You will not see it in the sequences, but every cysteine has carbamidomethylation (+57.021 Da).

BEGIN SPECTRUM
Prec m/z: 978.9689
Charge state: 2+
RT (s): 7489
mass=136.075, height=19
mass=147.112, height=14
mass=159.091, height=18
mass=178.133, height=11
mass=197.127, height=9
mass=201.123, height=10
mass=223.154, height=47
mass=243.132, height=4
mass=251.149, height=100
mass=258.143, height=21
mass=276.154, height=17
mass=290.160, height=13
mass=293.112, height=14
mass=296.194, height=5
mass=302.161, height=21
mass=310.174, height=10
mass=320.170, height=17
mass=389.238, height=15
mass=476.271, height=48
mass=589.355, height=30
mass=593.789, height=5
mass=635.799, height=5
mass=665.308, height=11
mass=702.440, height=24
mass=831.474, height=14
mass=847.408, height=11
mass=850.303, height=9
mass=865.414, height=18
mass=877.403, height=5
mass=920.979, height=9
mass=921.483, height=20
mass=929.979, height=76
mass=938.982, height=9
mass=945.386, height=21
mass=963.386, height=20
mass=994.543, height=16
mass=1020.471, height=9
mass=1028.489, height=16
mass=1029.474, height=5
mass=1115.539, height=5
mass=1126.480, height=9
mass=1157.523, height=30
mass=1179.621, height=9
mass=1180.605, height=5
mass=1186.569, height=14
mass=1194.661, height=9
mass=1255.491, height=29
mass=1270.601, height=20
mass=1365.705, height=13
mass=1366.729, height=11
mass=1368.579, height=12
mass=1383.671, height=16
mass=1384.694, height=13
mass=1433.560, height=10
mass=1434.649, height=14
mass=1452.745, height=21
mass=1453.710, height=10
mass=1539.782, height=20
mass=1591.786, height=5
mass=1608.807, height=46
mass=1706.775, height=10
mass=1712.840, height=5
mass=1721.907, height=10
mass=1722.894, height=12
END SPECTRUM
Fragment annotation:
mz,ion
147.112,y(1)
276.154,y(2)
389.238,y(3)
476.271,y(4)
589.355,y(5)
702.440,y(6)
831.474,y(7)
994.543,y(8)
1194.661,y(10)
1365.705,y(12)
1452.745,y(13)
1539.782,y(14)
1706.775,y(15)
251.149,b(2)
850.303,b(8)
963.386,b(9)
1255.491,b(11)
1368.579,b(12)
258.143,y(2)-H2O
1608.807,y(15)-H3PO4
1721.907,y(16)-H3PO4
320.170,b(3)-H3PO4
665.308,b(7)-H3PO4
865.414,b(9)-H3PO4
945.386,b(9)-H2O
1028.489,b(10)-H3PO4
1157.523,b(11)-H3PO4
1270.601,b(12)-H3PO4
635.799,b(12)-H3PO4^2
1383.671,b(13)-H3PO4
1712.840,b(16)-H3PO4
223.154,a(2)
929.979,precursor-H3PO4^2
201.123,internal SL
243.132,internal EL
293.112,internal YE
136.075,imm. Y
Best match: HLS(+79.97)SSGNSLYELLSLEK [80%] or HLSS(+79.97)SGNSLYELLSLEK [15%]
The doubt is over which residue is modified.
Protein match: DNAJC5 (MEDL_24286, A0A8S3RV80)
Protein's organism: Mytilus edulis
Precursor neutral mass: 1955.923 Da

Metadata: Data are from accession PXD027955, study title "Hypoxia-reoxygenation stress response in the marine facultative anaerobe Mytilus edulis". Taxon: Mytilus edulis. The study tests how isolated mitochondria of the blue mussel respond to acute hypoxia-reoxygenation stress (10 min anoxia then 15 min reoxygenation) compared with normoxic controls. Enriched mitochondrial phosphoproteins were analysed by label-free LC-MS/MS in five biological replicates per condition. The sample: material: digestive gland mitochondria; extract: phosphoprotein enrichment; treatment: hypoxia-reoxygenation (10 min anoxia, 15 min reoxygenation). The digesting enzyme was trypsin. Acquired on Q Exactive.